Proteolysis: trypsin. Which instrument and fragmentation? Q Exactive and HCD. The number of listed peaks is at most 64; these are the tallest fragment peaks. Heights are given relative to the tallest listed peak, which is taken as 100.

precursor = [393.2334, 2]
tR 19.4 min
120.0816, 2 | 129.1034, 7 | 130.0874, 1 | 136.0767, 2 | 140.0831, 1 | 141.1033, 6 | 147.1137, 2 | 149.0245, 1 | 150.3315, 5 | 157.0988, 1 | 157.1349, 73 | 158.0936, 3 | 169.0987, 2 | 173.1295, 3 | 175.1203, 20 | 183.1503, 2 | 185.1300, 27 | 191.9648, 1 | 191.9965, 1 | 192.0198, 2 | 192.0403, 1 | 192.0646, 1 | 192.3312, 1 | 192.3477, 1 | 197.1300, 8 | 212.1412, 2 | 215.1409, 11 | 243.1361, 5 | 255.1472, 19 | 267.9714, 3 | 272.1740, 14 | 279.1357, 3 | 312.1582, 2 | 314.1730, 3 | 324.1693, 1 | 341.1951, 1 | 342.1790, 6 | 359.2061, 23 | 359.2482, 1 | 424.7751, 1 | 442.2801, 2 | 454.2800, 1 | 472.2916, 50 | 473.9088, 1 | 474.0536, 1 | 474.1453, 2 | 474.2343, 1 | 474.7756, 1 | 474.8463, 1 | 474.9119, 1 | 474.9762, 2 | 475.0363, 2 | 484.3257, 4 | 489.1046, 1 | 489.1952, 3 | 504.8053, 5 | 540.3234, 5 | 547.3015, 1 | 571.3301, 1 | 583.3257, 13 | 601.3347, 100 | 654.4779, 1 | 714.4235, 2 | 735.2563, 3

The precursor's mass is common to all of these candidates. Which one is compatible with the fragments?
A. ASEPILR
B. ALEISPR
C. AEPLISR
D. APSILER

ALEISPR, candidate B.

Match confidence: very strong, 99%
Fragment assignments: 157.1349 = a(2); 158.0936 = y(1)-NH3; 175.1203 = y(1); 185.1300 = b(2); 215.1409 = int LE-CO; 243.1361 = int LE; 255.1472 = y(2)-NH3; 272.1740 = y(2); 314.1730 = b(3); 341.1951 = y(3)-H2O; 342.1790 = y(3)-NH3; 359.2061 = y(3); 454.2800 = y(4)-H2O; 472.2916 = y(4); 583.3257 = y(5)-H2O; 601.3347 = y(5); 714.4235 = y(6)